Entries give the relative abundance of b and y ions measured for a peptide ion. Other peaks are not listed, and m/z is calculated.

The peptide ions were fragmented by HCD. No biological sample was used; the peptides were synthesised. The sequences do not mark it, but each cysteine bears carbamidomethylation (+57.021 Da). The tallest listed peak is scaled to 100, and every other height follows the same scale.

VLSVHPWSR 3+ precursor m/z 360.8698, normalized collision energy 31
175.12 11 y1
213.16 4 b2
262.15 4 y2
273.15 10 y4++
341.67 22 y5++
434.72 5 y7++
448.23 10 y3
491.27 3 y8++
545.28 100 y4
682.34 16 y5
781.41 2 y6
868.44 3 y7

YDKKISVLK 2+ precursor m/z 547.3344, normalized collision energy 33
147.11 100 y1
260.20 45 y2
279.10 11 b2
359.27 11 y3
408.29 50 y7++
446.30 19 y4
465.80 39 y8++
535.29 9 b4
559.38 33 y5
648.37 12 b5
687.48 57 y6
735.40 12 b6
815.57 19 y7
834.47 16 b7
930.60 21 y8
947.56 7 b8

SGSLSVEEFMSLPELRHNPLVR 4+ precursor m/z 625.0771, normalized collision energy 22
145.06 5 b2
175.12 2 y1
232.09 8 b3
345.18 4 b4
410.91 12 y10+++
432.21 4 b5
448.60 3 y11+++
477.61 3 y12+++
484.32 3 y4
502.81 3 y8++
521.29 5 y13+++
531.28 2 b6
570.32 5 y14+++
613.33 5 y15+++
615.86 100 y10++
656.34 13 y16+++
672.40 9 y11++
689.37 17 y17+++
715.91 40 y12++
718.38 45 y18+++
756.07 15 y19+++
781.44 19 y13++
785.08 14 y20+++
789.36 5 b8
804.09 5 y21+++
854.97 10 y14++
919.49 6 y15++
936.43 6 b9
984.01 7 y16++
1067.47 2 b10
1077.06 2 y18++
1154.50 2 b11

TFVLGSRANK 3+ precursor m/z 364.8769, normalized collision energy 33
147.11 17 y1
249.12 14 b2
261.16 3 y2
316.68 5 y6++
332.19 3 y3
373.22 20 y7++
422.75 3 y8++
575.33 7 y5
632.35 100 y6
745.43 69 y7
844.50 3 y8

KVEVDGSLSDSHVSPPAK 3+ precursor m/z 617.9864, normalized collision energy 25
147.11 24 y1
218.15 4 y2
228.17 22 b2
315.20 6 y3
357.21 11 b3
368.21 17 y7++
411.73 55 y8++
412.26 39 y4
456.28 9 b4
458.24 1 b9++
469.24 7 y9++
499.29 49 y5
512.76 12 y10++
559.27 2 b11++
569.30 4 y11++
571.31 15 b5
598.36 34 y6
612.81 6 y12++
627.80 52 b12++
641.33 45 y13++
677.34 36 b13++
698.84 40 y14++
715.36 10 b7
720.85 38 b14++
735.41 8 y7
748.37 43 y15++
769.38 7 b15++
812.89 100 y16++
817.90 6 b16++
822.45 10 y8
828.45 7 b8
853.42 38 b17++
862.43 84 y17++
915.48 3 b9
937.47 7 y9
1024.51 12 y10
1030.51 25 b10
1117.54 8 b11
1137.59 3 y11
1281.64 2 y13
1353.66 2 b13
1396.67 2 y14
1440.70 5 b14

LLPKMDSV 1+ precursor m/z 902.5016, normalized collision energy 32
205.12 3 y2
227.18 4 b2
451.19 4 y4
579.28 10 y5
583.36 9 b5
676.33 100 y6
698.39 4 b6
785.42 3 b7
789.42 4 y7

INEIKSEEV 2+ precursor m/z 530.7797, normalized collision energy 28
118.09 45 y1
228.13 75 b2
247.13 8 y2
357.18 51 b3
463.20 2 y4
470.26 8 b4
591.30 66 y5
598.36 2 b5
704.38 59 y6
833.43 93 y7
943.47 29 b8
947.47 100 y8

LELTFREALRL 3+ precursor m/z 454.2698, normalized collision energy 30
132.10 4 y1
243.13 15 b2
379.24 2 y6++
452.77 4 y7++
472.32 2 y4
503.30 51 y8++
559.84 100 y9++
601.37 2 y5
615.35 10 b10++
624.36 71 y10++

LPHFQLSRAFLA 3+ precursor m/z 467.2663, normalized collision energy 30
203.14 14 y2
211.14 11 b2
348.20 15 b3
490.28 16 b8++
495.27 16 b4
525.80 89 b9++
526.80 10 y9++
577.35 10 y5
595.33 16 y10++
599.33 100 b10++
623.33 10 b5
643.85 22 y11++
655.87 15 b11++
664.38 20 y6
777.46 8 y7
905.52 5 y8
1050.58 5 b9
1052.59 17 y9

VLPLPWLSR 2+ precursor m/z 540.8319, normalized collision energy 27
213.16 22 b2
310.21 6 b3
329.69 50 y5++
375.24 1 y3
386.23 4 y6++
423.30 1 b4
434.76 77 y7++
491.30 7 y8++
561.31 3 y4
658.37 100 y5
771.45 5 y6
868.50 94 y7

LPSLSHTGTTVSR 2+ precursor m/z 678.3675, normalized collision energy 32
175.12 6 y1
211.14 10 b2
262.15 4 y2
298.18 21 b3
361.22 2 y3
411.26 4 b4
429.73 11 y8++
462.27 4 y4
473.24 10 y9++
498.29 5 b5
529.78 11 y10++
563.31 4 y5
573.30 20 y11++
620.34 29 y6
621.83 100 y12++
635.35 4 b6
721.38 39 y7
736.40 2 b7
858.44 33 y8
894.47 1 b9
945.47 45 y9
1058.56 11 y10
1094.58 1 b11
1145.59 29 y11
1242.64 5 y12

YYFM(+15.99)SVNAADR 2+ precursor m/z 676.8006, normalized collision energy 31
175.12 22 y1
290.15 6 y2
327.13 47 b2
361.18 9 y3
432.22 11 y4
440.20 7 y8++
474.20 13 b3
513.74 17 y9++
546.26 41 y5
595.27 5 y10++
621.24 3 b4
645.33 25 y6
732.36 100 y7
879.40 41 y8
1026.47 50 y9
1189.53 5 y10